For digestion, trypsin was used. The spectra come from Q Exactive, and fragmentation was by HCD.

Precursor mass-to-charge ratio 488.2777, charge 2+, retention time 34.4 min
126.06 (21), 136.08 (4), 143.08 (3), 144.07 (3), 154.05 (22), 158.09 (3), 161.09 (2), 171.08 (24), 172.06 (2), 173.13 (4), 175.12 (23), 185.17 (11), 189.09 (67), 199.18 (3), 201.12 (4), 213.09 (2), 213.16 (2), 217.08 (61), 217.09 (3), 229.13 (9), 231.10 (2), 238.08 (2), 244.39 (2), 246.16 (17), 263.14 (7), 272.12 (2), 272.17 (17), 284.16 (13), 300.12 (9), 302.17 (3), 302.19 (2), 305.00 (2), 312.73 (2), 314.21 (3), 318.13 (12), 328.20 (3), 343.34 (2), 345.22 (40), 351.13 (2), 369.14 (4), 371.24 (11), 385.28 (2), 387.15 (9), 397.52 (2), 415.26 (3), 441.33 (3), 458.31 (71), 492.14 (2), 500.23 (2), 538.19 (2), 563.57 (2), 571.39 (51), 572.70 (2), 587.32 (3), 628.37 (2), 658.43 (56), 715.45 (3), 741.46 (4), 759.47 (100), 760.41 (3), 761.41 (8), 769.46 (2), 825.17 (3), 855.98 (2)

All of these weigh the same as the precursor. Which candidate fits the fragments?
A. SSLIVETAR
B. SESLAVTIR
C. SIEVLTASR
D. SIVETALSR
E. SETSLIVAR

The answer is E, SETSLIVAR. The number of matched b and y ions is 2 for A, 3 for B, 2 for C, 2 for D and 9 for E.

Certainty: 99%
Labelled peaks:
y7: 759.47
y4: 458.31
a2: 189.09
b2: 217.08
y6: 658.43
y5: 571.39
y3: 345.22
y1: 175.12
y2: 246.16
internal TSL-H2O: 284.16
b3: 318.13
y7-H2O²⁺: 371.24
internal IV-CO: 185.17
y2-NH3: 229.13
b4-H2O: 387.15
b3-H2O: 300.12
internal SL: 201.12
y7-H2O: 741.46
internal SL-CO: 173.13
y3-NH3: 328.20
internal TSLI: 415.26
internal SLI: 314.21
y1-NH3: 158.09
internal TSL: 302.17
internal IV: 213.16
internal ET: 231.10
b5-H2O: 500.23
internal ET-H2O: 213.09